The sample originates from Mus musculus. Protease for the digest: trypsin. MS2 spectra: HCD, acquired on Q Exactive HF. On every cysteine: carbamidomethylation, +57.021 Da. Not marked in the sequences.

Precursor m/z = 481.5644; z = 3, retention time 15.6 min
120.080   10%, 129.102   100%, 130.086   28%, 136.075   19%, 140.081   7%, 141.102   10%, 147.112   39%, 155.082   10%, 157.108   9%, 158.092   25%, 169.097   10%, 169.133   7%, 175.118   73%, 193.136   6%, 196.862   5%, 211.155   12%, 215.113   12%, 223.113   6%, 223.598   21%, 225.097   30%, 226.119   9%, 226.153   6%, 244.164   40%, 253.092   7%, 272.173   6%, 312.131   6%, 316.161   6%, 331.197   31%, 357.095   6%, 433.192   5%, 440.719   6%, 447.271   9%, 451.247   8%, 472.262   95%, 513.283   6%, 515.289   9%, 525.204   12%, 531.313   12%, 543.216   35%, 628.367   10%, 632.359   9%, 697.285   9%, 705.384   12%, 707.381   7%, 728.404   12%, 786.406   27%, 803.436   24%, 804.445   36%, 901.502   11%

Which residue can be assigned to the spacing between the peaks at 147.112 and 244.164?
The step is 97.052; proline (P) has residue mass 97.053 and matches it.

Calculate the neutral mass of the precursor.
With 1.00728 as the proton mass, (m/z − 1.00728) × 3 = 1441.671 Da.

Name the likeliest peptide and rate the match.
1. HSSSSGPGNTSISPK - confident

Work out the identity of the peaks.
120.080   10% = unknown, 129.102   100% = y(1)-H2O, 130.086   28% = y(1)-NH3, 136.075   19% = unknown, 140.081   7% = unknown, 141.102   10% = unknown, 147.112   39% = y(1), 155.082   10% = unknown, 157.108   9% = unknown, 158.092   25% = unknown, 169.097   10% = unknown, 169.133   7% = unknown, 175.118   73% = unknown, 193.136   6% = unknown, 196.862   5% = unknown, 211.155   12% = unknown, 215.113   12% = unknown, 223.113   6% = unknown, 223.598   21% = unknown, 225.097   30% = b(2), 226.119   9% = unknown, 226.153   6% = y(2)-H2O, 244.164   40% = y(2), 253.092   7% = unknown, 272.173   6% = unknown, 312.131   6% = b(3), 316.161   6% = unknown, 331.197   31% = y(3), 357.095   6% = unknown, 433.192   5% = unknown, 440.719   6% = unknown, 447.271   9% = unknown, 451.247   8% = unknown, 472.262   95% = unknown, 513.283   6% = unknown, 515.289   9% = unknown, 525.204   12% = b(6)-H2O, 531.313   12% = y(5), 543.216   35% = b(6), 628.367   10% = unknown, 632.359   9% = y(6), 697.285   9% = b(8), 705.384   12% = unknown, 707.381   7% = unknown, 728.404   12% = y(7)-H2O, 786.406   27% = y(8)-NH3, 803.436   24% = y(8), 804.445   36% = unknown, 901.502   11% = unknown

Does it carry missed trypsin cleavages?
It has none.

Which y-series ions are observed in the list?
y1, y2, y3, y5, y6 and y8.